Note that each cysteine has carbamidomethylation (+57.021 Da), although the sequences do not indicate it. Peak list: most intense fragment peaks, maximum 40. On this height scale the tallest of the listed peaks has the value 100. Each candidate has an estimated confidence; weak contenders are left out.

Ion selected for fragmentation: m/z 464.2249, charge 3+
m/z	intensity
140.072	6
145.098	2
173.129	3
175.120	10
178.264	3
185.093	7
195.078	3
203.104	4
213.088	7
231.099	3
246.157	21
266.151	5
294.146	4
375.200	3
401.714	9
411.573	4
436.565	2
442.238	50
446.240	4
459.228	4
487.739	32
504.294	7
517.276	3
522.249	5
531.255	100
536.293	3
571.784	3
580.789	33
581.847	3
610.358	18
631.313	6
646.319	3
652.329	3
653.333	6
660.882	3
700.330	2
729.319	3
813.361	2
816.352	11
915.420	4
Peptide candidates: {"ETVSGDREAAEAR": "99%"}
Mods: none | Formula: C54H91N19O24 | Calculated mass: 1389.6484 Da | Order not shown by the fragments: none
Marked peaks: 175.120 y1+, 203.104 a2+, 213.088 b2-H2O+, 231.099 b2+, 246.157 y2+, 375.200 y3+, 401.714 y7++, 446.240 y4+, 459.228 y8++, 487.739 y9++, 517.276 y5+, 522.249 y10-H2O++, 531.255 y10++, 571.784 y11-H2O++, 580.789 y11++, 631.313 y12++, 646.319 y6+

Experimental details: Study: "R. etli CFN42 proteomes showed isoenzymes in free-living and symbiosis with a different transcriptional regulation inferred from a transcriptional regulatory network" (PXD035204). The analysed material came from Rhizobium etli CFN 42. Sample conditions: strain: CFN42; material: bacteroids from root nodules; setting: symbiosis with Phaseolus vulgaris; time: 18 days post-inoculation. The digesting enzyme was trypsin. Precursors were fragmented using HCD; instrument: LTQ.